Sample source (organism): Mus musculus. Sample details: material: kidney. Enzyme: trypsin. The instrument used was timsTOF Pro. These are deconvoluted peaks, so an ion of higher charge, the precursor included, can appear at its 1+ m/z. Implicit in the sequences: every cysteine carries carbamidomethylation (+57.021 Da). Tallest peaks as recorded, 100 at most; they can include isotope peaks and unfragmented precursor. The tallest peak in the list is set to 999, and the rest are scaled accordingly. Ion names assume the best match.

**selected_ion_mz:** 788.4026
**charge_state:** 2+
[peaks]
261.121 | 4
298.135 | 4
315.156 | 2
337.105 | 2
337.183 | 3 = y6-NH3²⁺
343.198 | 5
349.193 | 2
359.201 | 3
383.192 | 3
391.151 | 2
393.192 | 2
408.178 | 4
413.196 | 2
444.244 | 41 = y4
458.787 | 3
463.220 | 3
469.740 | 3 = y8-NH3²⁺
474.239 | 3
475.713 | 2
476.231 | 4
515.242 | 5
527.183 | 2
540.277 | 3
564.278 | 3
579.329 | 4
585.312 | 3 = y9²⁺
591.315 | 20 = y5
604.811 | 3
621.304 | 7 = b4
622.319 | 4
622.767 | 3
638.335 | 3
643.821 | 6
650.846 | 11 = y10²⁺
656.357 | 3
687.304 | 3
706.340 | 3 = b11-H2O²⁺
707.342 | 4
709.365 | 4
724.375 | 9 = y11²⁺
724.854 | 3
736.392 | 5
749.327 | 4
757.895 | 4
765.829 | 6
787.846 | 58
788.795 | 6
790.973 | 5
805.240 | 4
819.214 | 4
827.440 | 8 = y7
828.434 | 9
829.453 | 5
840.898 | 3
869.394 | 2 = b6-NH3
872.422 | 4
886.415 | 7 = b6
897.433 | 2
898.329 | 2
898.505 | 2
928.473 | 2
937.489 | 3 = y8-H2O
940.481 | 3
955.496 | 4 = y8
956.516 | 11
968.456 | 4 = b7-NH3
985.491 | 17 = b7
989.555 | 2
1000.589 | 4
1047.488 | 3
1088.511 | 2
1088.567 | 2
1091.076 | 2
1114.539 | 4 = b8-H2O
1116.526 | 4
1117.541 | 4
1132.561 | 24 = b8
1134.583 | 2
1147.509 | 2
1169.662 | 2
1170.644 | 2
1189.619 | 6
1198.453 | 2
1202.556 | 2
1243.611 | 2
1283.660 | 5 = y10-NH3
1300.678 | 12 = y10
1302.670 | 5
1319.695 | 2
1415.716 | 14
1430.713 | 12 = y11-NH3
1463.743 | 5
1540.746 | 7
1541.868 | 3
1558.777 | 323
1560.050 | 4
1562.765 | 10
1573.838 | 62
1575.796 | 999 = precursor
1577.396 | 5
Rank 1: QFMK[+86.0368]QHVFPAEK - doubtful